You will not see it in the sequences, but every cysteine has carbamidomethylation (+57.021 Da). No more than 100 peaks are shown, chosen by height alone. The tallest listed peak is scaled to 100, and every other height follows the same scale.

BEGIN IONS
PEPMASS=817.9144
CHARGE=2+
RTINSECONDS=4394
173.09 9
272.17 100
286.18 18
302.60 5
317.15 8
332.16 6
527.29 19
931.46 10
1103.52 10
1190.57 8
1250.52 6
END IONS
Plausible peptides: {"LPYASTAFVSPGGDPR": "tentative, 60%"}
Measured neutral mass: 1633.814 Da
Assignments: int. TA 173.09, y(2) 272.17, int. PYA 332.16, y(9) 931.46, y(12) 1190.57

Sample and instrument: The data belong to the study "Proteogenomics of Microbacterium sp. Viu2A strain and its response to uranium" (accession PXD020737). Organism: Microbacterium sp. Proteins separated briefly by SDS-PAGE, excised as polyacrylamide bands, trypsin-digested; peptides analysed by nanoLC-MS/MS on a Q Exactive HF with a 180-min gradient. Digestion enzyme: trypsin. Instrument of acquisition: Q Exactive HF.